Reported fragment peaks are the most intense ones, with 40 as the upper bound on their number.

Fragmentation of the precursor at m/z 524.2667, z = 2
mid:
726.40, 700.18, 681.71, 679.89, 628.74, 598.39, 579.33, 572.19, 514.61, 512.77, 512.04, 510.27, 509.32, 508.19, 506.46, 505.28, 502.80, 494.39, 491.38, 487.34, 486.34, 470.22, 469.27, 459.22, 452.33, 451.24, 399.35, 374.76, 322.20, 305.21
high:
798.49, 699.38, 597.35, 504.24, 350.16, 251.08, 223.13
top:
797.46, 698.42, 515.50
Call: SYVTAGFFR
Confidence in the match: confident
Modifications: none; Chemical formula: C50H70N12O13; Calculated monoisotopic mass: 1046.5185 Da; Explained intensity: 79%; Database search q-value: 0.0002
Peak annotations:
- 223.13: a2
- 251.08: b2
- 305.21: y2-NH3
- 322.20: y2 or a3
- 350.16: b3
- 399.35: y7^2
- 451.24: b4
- 469.27: y3
- 504.24: b5-H2O
- 505.28: b5-H2O+i
- 508.19: y4-H2O
- 509.32: y4-NH3
- 515.50: parent-H2O^2
- 579.33: b6
- 597.35: y5
- 598.39: y5+i
- 698.42: y6
- 699.38: y6+i
- 726.40: b7
- 797.46: y7
- 798.49: y7+i

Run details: Sample species: Chlamydomonas reinhardtii. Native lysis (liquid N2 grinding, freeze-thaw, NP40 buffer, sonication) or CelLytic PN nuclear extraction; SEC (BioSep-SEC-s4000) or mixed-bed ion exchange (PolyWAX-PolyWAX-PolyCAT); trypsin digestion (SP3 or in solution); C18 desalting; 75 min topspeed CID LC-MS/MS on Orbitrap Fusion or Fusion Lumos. Sample details: run type: fraction series; strain: UTEX 2337 (cell wall-less); material: whole cells; extract: nuclear extract (CelLytic PN kit); method: size exclusion fractionation (BioSep-SEC-s4000), Orbitrap Fusion; fraction: 27. The proteins had been digested by trypsin. Low-resolution MS/MS; allow 0.5 m/z on fragment masses.